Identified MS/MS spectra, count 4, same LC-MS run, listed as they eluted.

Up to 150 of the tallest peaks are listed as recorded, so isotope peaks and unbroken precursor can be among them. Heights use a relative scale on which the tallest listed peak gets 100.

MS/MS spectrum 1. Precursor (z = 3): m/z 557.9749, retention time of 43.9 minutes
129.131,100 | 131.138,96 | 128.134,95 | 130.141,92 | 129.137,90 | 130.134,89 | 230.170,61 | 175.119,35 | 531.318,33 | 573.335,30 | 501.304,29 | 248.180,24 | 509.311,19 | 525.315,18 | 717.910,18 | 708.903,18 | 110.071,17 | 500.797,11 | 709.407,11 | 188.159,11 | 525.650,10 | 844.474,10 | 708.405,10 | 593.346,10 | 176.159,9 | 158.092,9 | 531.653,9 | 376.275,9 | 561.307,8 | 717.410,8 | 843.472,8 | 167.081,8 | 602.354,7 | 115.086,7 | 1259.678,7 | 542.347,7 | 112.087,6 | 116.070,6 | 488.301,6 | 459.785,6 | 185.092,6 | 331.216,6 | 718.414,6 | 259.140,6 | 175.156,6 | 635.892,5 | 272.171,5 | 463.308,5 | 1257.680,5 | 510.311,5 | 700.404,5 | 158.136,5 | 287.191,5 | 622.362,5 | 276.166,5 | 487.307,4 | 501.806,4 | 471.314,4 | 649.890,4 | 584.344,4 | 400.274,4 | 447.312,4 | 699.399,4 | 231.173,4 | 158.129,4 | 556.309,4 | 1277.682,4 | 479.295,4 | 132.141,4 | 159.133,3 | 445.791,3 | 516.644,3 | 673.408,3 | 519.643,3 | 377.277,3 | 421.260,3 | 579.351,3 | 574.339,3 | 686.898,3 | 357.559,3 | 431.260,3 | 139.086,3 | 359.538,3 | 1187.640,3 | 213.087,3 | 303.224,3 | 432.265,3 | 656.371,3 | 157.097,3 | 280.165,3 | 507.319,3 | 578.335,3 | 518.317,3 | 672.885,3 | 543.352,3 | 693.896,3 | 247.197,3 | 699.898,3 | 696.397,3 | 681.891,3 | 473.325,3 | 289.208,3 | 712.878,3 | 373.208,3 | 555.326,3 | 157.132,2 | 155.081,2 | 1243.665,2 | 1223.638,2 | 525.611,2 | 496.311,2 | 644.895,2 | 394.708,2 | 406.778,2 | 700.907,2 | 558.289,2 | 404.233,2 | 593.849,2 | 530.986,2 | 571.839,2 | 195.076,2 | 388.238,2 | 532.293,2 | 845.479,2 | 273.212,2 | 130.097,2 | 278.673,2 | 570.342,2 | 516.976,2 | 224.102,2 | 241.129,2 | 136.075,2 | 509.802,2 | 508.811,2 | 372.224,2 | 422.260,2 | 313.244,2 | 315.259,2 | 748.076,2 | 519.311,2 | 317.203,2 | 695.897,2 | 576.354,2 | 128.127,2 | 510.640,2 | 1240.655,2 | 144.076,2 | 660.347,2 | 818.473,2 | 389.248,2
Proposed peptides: {"(tmt)-TTEK(tmt)T(ph)PSLTR": "confident"}
Fragment annotation: 112.087 = R-NH3 immonium | 128.127 = reporter | 128.134 = reporter | 129.131 = reporter | 129.137 = reporter | 130.134 = reporter | 130.141 = reporter | 131.138 = reporter | 132.141 = reporter M+1 | 158.092 = y1-NH3 | 175.119 = y1 | 230.170 = cleaved tag | 231.173 = cleaved tag M+1 | 259.140 = y2-NH3 | 276.166 = y2 | 303.224 = a1 | 331.216 = b1 | 372.224 = y3-NH3 | 389.248 = y3 | 459.785 = b4++ | 501.304 = b5-H3PO4++ | 501.806 = b5-H3PO4++ M+1 | 507.319 = y7-H3PO4++ | 525.315 = p-H3PO4+++ | 525.650 = p-H3PO4+++ M+1 | 555.326 = y5-H2O | 556.309 = y7++ | 561.307 = b3 | 571.839 = y8-H3PO4++ | 573.335 = y5 | 574.339 = y5 M+1 | 593.346 = b7-H3PO4++ | 593.849 = b7-H3PO4++ M+1 | 622.362 = y9-H3PO4++ | 649.890 = b8-H3PO4++ | 656.371 = y6-H3PO4 | 1240.655 = y8

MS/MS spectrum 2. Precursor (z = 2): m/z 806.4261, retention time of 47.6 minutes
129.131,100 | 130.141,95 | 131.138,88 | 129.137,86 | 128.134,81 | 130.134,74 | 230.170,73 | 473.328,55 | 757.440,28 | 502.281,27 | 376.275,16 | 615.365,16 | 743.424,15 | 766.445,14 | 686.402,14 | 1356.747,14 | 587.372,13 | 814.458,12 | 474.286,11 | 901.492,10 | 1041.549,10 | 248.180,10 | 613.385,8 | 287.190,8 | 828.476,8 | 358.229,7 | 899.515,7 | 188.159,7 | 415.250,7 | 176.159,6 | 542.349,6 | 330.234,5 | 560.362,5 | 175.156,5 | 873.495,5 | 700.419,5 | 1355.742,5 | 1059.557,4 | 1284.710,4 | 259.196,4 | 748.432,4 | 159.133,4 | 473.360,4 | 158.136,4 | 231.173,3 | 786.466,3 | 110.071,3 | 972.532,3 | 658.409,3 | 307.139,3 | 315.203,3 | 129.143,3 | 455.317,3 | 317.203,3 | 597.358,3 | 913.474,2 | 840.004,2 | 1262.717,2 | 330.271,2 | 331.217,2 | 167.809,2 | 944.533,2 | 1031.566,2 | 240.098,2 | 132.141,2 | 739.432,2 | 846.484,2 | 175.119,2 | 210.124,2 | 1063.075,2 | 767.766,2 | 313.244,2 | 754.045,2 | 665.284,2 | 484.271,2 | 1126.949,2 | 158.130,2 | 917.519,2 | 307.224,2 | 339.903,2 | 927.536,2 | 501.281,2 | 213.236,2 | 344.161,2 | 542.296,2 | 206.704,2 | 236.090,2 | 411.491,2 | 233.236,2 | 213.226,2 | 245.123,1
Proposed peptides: {"(tmt)-GAGSIAGASAS(ph)PK(tmt)": "confident"}
Fragment annotation: 128.134 = reporter | 129.131 = reporter | 129.137 = reporter | 129.143 = reporter | 130.134 = reporter | 130.141 = reporter | 131.138 = reporter | 132.141 = reporter M+1 | 230.170 = cleaved tag | 231.173 = cleaved tag M+1 | 259.196 = a1 | 287.190 = b1 | 330.234 = a2 | 358.229 = b2 | 376.275 = y1 | 415.250 = b3 | 455.317 = y2-H2O | 473.328 = y2 | 474.286 = a4 | 484.271 = b4-H2O | 502.281 = b4 | 542.349 = y3-H3PO4 | 587.372 = a5 | 597.358 = b5-H2O | 613.385 = y4-H3PO4 | 615.365 = b5 | 658.409 = a6 | 686.402 = b6 | 700.419 = y5-H3PO4 | 743.424 = b7 | 757.440 = p-H3PO4++ | 786.466 = a8 | 814.458 = b8 | 828.476 = y7-H3PO4 | 873.495 = a9 | 899.515 = y8-H3PO4 | 901.492 = b9 | 944.533 = a10 | 972.532 = b10 | 1041.549 = b11-H3PO4

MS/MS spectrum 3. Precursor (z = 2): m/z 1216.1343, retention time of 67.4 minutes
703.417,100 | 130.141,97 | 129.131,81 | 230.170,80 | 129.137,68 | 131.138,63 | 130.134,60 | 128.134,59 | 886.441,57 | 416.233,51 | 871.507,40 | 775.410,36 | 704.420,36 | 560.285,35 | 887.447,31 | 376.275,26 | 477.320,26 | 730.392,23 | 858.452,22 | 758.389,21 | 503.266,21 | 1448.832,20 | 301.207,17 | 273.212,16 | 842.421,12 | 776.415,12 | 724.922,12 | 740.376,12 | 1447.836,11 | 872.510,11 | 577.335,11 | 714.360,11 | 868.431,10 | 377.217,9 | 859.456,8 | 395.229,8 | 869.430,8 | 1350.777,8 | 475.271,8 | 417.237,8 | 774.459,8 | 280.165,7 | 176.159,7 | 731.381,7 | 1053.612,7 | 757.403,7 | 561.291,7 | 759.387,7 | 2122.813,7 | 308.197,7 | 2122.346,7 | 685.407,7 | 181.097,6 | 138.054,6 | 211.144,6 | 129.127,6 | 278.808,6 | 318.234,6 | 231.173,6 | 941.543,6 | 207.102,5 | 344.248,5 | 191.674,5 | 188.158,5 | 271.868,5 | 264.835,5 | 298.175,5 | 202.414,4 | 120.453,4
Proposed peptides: {"(tmt)-ADSGPTQPPLSLS(ph)PAPETK(tmt)": "probable", "(tmt)-ADSGPTQPPLS(ph)LSPAPETK(tmt)": "unlikely"}
The peaks do not settle the modification site.
Fragment annotation, taking the likeliest candidate: 128.134 = reporter | 129.127 = reporter | 129.131 = reporter | 129.137 = reporter | 130.134 = reporter | 130.141 = reporter | 131.138 = reporter | 211.144 = internal-PL | 230.170 = cleaved tag | 231.173 = cleaved tag M+1 | 273.212 = a1 | 280.165 = internal-PLS-H2O | 298.175 = internal-PLS | 301.207 = b1 | 308.197 = internal-PPL | 376.275 = y1 | 395.229 = internal-PPLS | 416.233 = b2 | 417.237 = b2 M+1 | 475.271 = a3 | 477.320 = y2 | 503.266 = b3 | 560.285 = b4 | 561.291 = b4 M+1 | 685.407 = y4-H2O | 703.417 = y4 | 704.420 = y4 M+1 | 730.392 = a6 | 740.376 = b6-H2O | 758.389 = b6 | 759.387 = b6 M+1 | 774.459 = y5 | 858.452 = a7 | 859.456 = a7 M+1 | 868.431 = b7-H2O | 869.430 = b7-H2O M+1 | 871.507 = y6 | 872.510 = y6 M+1 | 886.441 = b7 | 887.447 = b7 M+1 | 1053.612 = y8-H3PO4 | 1350.777 = y11-H3PO4 | 1447.836 = y12-H3PO4 | 1448.832 = y12-H3PO4 M+1

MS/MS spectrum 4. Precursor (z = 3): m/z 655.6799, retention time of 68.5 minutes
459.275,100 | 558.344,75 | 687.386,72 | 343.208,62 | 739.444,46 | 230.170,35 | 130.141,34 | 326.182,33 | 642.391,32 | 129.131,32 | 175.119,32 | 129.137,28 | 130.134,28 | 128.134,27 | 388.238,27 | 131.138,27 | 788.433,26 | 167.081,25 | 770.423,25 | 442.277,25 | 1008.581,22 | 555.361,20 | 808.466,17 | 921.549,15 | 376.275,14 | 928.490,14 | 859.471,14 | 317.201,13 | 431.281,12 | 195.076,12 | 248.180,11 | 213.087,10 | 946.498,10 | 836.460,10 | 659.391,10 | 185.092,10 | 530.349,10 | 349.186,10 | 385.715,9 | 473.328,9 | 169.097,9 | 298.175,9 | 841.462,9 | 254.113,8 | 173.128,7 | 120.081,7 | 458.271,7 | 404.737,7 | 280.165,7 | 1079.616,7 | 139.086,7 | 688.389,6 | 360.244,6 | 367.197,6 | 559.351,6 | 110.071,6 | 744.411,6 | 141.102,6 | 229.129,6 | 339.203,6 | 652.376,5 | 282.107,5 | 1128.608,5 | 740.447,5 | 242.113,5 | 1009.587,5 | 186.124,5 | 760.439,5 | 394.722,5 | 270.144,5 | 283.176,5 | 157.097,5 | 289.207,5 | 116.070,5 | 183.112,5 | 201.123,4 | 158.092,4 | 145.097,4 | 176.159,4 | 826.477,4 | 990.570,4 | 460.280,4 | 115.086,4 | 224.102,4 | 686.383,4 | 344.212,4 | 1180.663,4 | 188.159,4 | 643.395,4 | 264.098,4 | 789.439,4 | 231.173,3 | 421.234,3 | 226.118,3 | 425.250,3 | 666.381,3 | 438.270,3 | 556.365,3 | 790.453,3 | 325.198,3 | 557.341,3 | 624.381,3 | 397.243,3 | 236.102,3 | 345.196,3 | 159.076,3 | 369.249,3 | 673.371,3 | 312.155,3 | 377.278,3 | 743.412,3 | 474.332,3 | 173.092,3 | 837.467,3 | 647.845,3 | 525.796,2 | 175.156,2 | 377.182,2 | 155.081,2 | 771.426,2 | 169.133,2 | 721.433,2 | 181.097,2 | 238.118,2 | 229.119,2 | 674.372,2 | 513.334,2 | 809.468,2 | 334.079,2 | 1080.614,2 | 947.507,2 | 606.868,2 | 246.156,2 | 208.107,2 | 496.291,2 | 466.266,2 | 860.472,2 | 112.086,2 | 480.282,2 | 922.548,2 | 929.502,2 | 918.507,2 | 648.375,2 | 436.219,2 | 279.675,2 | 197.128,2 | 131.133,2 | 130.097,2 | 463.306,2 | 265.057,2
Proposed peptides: {"(tmt)-SAAVETASLS(ph)PSLVPAR": "confident"}
Fragment annotation: 112.086 = R-NH3 immonium | 128.134 = reporter | 129.131 = reporter | 129.137 = reporter | 130.134 = reporter | 130.141 = reporter | 131.133 = reporter | 131.138 = reporter | 141.102 = internal-PA-CO | 145.097 = internal-TA-CO | 155.081 = internal-TA-H2O | 157.097 = internal-PS-CO | 158.092 = y1-NH3 | 159.076 = internal-AS | 167.081 = internal-PS-H2O | 169.097 = internal-PA | 169.133 = internal-VP-CO | 173.092 = internal-TA | 173.128 = internal-SL-CO | 175.119 = y1 | 183.112 = internal-SL-H2O | 185.092 = internal-PS | 197.128 = internal-VP | 201.123 = internal-SL | 229.119 = internal-VE | 229.129 = y2-NH3 | 230.170 = cleaved tag | 231.173 = cleaved tag M+1 | 246.156 = y2 | 265.057 = internal-S(ph)P | 280.165 = internal-PSL-H2O | 289.207 = a1 | 298.175 = internal-PSL | 317.201 = b1 | 325.198 = y3-H2O | 326.182 = y3-NH3 | 343.208 = y3 | 344.212 = y3 M+1 | 360.244 = a2 | 388.238 = b2 | 397.243 = internal-PSLV | 404.737 = y8-H3PO4++ | 425.250 = y4-NH3 | 431.281 = a3 | 442.277 = y4 | 459.275 = b3 | 460.280 = b3 M+1 | 530.349 = a4 | 555.361 = y5 | 556.365 = y5 M+1 | 558.344 = b4 | 559.351 = b4 M+1 | 624.381 = y6-H2O | 642.391 = y6 | 643.395 = y6 M+1 | 659.391 = a5 | 687.386 = b5 | 688.389 = b5 M+1 | 721.433 = y7-H2O | 739.444 = y7 | 740.447 = y7 M+1 | 760.439 = a6 | 770.423 = b6-H2O | 771.426 = b6-H2O M+1 | 788.433 = b6 | 789.439 = b6 M+1 | 808.466 = y8-H3PO4 | 809.468 = y8-H3PO4 M+1 | 841.462 = b7-H2O | 859.471 = b7 | 860.472 = b7 M+1 | 918.507 = a8 | 921.549 = y9-H3PO4 | 922.548 = y9-H3PO4 M+1 | 928.490 = b8-H2O | 946.498 = b8 | 947.507 = b8 M+1 | 1008.581 = y10-H3PO4 | 1009.587 = y10-H3PO4 M+1 | 1079.616 = y11-H3PO4 | 1080.614 = y11-H3PO4 M+1 | 1128.608 = b10-H3PO4 | 1180.663 = y12-H3PO4

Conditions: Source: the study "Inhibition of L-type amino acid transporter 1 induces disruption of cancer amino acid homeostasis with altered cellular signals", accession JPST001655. Species: Homo sapiens. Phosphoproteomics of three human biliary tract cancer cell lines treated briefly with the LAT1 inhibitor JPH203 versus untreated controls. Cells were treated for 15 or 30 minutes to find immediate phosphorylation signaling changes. Recorded for this sample: material: biliary tract cancer cells; strain: KKU-100; time: 30 min; extract: Fe(III)-IMAC phosphopeptide enrichment. Enzyme used for proteolysis: trypsin. Instrument = Q Exactive.